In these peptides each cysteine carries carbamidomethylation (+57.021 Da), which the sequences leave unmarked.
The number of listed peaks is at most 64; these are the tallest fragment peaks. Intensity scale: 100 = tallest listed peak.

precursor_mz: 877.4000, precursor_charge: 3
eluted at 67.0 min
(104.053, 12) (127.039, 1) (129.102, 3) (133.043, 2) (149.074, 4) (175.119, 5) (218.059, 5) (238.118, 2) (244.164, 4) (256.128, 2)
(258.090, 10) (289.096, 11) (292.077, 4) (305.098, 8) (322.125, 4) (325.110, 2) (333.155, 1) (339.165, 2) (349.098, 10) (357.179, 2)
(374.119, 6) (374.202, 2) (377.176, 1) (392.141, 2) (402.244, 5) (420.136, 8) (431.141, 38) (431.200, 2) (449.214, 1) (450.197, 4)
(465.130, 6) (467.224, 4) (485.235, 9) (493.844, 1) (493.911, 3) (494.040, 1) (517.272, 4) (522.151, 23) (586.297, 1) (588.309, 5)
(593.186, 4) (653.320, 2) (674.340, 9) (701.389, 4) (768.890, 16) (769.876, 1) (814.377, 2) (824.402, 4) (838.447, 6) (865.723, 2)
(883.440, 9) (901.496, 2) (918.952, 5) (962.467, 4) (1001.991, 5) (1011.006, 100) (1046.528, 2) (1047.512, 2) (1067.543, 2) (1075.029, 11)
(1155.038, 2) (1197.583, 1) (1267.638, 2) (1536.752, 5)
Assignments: 104.053 -> imm M | 133.043 -> imm C(cam) | 175.119 -> y1 | 218.059 -> int. CG | 238.118 -> int. APS-H2O | 256.128 -> int. APS | 258.090 -> b2-CH4SO | 289.096 -> int. CGA | 292.077 -> int. MC | 349.098 -> int. MCG | 402.244 -> y3 | 420.136 -> int. MCGA | 485.235 -> int. PSATQ | 517.272 -> y4 | 588.309 -> y5 | 701.389 -> y6 | 768.890 -> y14(2+) | 824.402 -> y15-NH3(2+) | 838.447 -> y7 | 883.440 -> y16(2+) | 918.952 -> y17(2+) | 962.467 -> y18(2+) | 1001.991 -> y19-H2O(2+) | 1011.006 -> y19(2+) | 1046.528 -> y20(2+) | 1067.543 -> y9 | 1075.029 -> y21(2+) | 1155.038 -> y22(2+) | 1267.638 -> y11 | 1536.752 -> y14
First choice: [Carbamyl]-M[Oxidation]MCGAPSATQPATAETQHIADQVR
How sure: low, 50%
Runners-up: [Carbamyl]-MM[Oxidation]CGAPSATQPATAETQHIADQVR [low, 45%]
Same sequence; the site is what is uncertain.
Protein's organism: Homo sapiens
Precursor neutral mass: 2629.178 Da

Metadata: Derived from Homo sapiens. Experimental condition: clinical group: acute myeloid leukemia; method: Q Exactive LC-MS/MS. Proteins were cut into peptides with trypsin. Fragmented using HCD.